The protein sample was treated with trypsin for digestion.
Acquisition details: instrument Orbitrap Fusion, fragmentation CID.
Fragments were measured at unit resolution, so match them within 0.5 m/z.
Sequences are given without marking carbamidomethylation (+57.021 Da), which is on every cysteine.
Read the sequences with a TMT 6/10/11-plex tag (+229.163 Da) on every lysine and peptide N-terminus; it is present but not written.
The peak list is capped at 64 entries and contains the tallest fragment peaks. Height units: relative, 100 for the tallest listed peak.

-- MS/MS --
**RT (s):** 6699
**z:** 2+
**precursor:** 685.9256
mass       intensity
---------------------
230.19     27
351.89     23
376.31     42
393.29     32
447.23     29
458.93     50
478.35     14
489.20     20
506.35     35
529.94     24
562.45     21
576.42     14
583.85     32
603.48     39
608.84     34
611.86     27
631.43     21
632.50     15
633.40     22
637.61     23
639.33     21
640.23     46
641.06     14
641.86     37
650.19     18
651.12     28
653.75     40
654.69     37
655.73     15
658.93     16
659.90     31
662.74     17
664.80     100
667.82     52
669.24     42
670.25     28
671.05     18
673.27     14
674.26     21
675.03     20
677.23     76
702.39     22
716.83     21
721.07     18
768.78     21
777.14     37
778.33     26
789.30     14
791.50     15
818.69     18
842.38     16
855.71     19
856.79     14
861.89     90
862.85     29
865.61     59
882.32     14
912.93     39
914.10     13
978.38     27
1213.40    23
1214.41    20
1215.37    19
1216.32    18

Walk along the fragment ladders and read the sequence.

For the precursor at m/z 685.9256 in charge state 2+, the neutral mass is 1369.837 Da.

y series | from C-terminus | start H2O + H+ (19.018):
y1 376.31: +357.29 = K(+229.16)
y3 603.48: +227.17 = perhaps A + R, or L/I + N, or Q + V (order unknown)
y4 702.39: +98.91 = V
y5 865.61: +163.22 = Y
From: last y ion; to: whole peptide (MH+); difference: 505.23 = perhaps E + F, or E + M(+15.99), or L/I + Y, after taking off the terminal +229.16 (order unknown)

We read the b series from the N-terminus, starting from a proton (1.007):
b1 393.29: +392.28 = Y with the terminal +229.16
b2 506.35: +113.06 = L/I

Partial sequence: YLYV<gap 227.17>K. L is written for L/I.

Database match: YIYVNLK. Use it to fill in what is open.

227.17: NL, 227.127 by calculation
Peptide mass: 1369.838 Da (calculated).

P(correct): 0.99
Peak assignments:
| m/z | ion |
|---|---|
| 677.23 | precursor-H2O 2+ |
| 865.61 | y5 |
| 376.31 | y1 |
| 603.48 | y3 |
| 506.35 | b2 |
| 393.29 | b1 |
| 351.89 | y4 2+ |
| 702.39 | y4 |
| 478.35 | a2 |